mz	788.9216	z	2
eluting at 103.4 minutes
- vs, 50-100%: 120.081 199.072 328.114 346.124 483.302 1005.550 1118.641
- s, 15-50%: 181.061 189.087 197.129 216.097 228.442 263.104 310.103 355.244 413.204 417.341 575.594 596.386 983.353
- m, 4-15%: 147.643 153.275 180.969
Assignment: ESEIIDFFLGASLK(+8) - probable
Modified residues: a heavy SILAC label on K14; Formula: C67[13C]6H113N13[15N]2O23; Precursor mass error: +0.7 ppm; Taxon: Homo sapiens; Order not shown by the fragments: E1-E3, D6-F8, G10-A11, S12-K14
Annotated peaks:
355.244,y3
483.302,y5
596.386,y6
1005.550,y9
1118.641,y10
346.124,b3
199.072,b2-H2O
328.114,b3-H2O
189.087,a2
216.097,internal GAS
263.104,internal DF
120.081,imm(F)

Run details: This one is from Homo sapiens. Sample conditions: strain: HEK293; material: cells; extract: streptavidin pulldown; silac mix: light naive cells vs heavy SBP-tagged eIF4A1-expressing cells. The enzyme used for digestion was trypsin. Mass spectrometer used: Q Exactive.